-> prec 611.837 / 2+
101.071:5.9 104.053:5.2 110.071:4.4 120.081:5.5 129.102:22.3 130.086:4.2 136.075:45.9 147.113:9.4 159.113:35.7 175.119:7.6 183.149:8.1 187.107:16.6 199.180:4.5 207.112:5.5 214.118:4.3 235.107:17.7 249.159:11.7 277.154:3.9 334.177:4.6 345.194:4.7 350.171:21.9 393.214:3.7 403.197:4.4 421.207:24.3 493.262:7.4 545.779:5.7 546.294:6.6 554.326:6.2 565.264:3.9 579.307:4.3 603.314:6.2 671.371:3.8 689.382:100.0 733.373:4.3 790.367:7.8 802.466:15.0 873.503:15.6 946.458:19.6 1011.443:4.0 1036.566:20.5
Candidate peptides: {"SVYAIPVSASTK": "99%"}
Formula: C55H91N13O18
Calculated mass: 1221.6605 Da
Bonds covered: 6 of 11
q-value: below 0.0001
Order not shown by the fragments: S1-V2, P6-V7, S8-T11
Fragment matches: {"147.113": "y1", "493.262": "y5", "689.382": "y7", "345.194": "y7^2+", "802.466": "y8", "873.503": "y9", "1036.566": "y10", "187.107": "b2", "350.171": "b3", "421.207": "b4", "129.102": "y1-H2O", "130.086": "y1-NH3", "671.371": "y7-H2O", "403.197": "b4-H2O", "159.113": "a2", "393.214": "a4", "207.112": "internal YA-CO", "235.107": "internal YA", "334.177": "internal VYA", "136.075": "Imm-Y"}

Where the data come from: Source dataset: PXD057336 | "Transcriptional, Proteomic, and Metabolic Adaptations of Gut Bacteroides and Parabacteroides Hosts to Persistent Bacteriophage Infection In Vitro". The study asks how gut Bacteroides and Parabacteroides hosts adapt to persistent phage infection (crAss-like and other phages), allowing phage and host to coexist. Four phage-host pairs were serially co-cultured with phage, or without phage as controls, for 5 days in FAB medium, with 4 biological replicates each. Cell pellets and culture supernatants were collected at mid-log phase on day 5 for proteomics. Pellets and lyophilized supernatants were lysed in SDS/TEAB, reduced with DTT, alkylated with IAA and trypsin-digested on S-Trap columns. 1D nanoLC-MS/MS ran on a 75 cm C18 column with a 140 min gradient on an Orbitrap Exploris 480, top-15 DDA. enzyme=trypsin. Note that the data were acquired on Orbitrap Exploris 480 with HCD fragmentation.